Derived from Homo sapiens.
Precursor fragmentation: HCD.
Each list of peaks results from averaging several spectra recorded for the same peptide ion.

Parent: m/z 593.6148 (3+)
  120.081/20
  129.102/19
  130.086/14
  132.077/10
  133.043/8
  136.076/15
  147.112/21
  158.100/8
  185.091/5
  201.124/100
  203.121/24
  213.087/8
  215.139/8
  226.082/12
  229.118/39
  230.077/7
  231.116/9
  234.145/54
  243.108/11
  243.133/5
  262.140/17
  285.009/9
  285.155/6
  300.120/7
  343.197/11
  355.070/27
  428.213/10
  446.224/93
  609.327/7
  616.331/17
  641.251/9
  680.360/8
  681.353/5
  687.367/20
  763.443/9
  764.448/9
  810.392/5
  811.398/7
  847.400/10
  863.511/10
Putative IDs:
1. DLLENSM[Oxidation]LC[Carbamidomethyl]AGIPDSK (0.90)
PTMs: oxidation on M7 and carbamidomethylation on C9
Formula: C73H123N19O28S2
Bonds covered: 7 of 15
Residues the ladder does not order: D1-L2, L3-L8, G11-I12, P13-D14
Assigned peaks:
  120.081/20 (unknown)
  129.102/19 (y1-H2O)
  130.086/14 (y1-NH3)
  132.077/10 (unknown)
  133.043/8 (immonium C(cam))
  136.076/15 (unknown)
  147.112/21 (y1)
  158.100/8 (unknown)
  185.091/5 (internal-PD-CO)
  201.124/100 (a2)
  203.121/24 (unknown)
  213.087/8 (internal-PD)
  215.139/8 (internal-LE-CO)
  226.082/12 (unknown)
  229.118/39 (b2)
  230.077/7 (unknown)
  231.116/9 (unknown)
  234.145/54 (y2)
  243.108/11 (unknown)
  243.133/5 (internal-LE)
  262.140/17 (unknown)
  285.009/9 (unknown)
  285.155/6 (unknown)
  300.120/7 (internal-PDS)
  343.197/11 (unknown)
  355.070/27 (unknown)
  428.213/10 (y4-H2O)
  446.224/93 (y4)
  609.327/7 (unknown)
  616.331/17 (y6)
  641.251/9 (unknown)
  680.360/8 (unknown)
  681.353/5 (unknown)
  687.367/20 (y7)
  763.443/9 (unknown)
  764.448/9 (unknown)
  810.392/5 (unknown)
  811.398/7 (unknown)
  847.400/10 (y8)
  863.511/10 (unknown)